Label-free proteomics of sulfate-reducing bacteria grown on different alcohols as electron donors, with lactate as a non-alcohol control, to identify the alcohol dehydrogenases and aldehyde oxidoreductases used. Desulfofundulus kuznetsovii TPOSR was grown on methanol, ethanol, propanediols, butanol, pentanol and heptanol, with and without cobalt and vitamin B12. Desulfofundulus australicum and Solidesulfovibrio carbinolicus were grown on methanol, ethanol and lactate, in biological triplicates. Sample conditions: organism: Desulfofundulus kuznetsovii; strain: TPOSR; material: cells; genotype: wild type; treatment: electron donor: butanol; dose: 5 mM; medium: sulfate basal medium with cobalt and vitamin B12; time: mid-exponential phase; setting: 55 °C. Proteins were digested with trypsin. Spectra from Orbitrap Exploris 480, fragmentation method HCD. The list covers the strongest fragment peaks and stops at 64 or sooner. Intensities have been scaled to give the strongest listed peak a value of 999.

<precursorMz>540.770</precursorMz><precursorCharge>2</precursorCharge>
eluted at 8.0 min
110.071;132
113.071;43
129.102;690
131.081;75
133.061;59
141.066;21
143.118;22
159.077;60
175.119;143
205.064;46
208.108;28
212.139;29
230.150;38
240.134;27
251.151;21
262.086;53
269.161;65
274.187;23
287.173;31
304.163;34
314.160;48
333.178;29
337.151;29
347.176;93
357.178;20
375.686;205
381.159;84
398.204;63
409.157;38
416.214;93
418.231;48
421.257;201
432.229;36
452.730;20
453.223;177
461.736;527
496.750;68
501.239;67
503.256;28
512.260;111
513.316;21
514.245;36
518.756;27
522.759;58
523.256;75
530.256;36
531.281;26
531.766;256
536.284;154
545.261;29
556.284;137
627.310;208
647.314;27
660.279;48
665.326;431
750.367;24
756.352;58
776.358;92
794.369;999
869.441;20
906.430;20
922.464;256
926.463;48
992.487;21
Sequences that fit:
* GTKEEDFVR (0.99)
PTMs: none
Chemical formula: C46H73N13O17
Calculated mass: 1079.5247 Da
Bond coverage: 8 of 8
Order not shown by the fragments: none
Explained peaks: 794.369 = y6, 461.736 = y7++, 665.326 = y5, 531.766 = p-H2O++, 922.464 = y7, 421.257 = y3, 453.223 = y7-NH3++, 536.284 = y4, 175.119 = y1, 512.260 = y8++, 416.214 = b4, 776.358 = y6-H2O, 131.081 = a2, 269.161 = b3-H2O, 398.204 = b4-H2O, 159.077 = b2, 660.279 = b6, 230.150 = TK internal, 287.173 = b3, 212.139 = TK-H2O internal, 545.261 = b5, 503.256 = y8-H2O++, 647.314 = y5-H2O, 274.187 = y2, 141.066 = b2-H2O, 452.730 = y7-H2O++, 906.430 = b8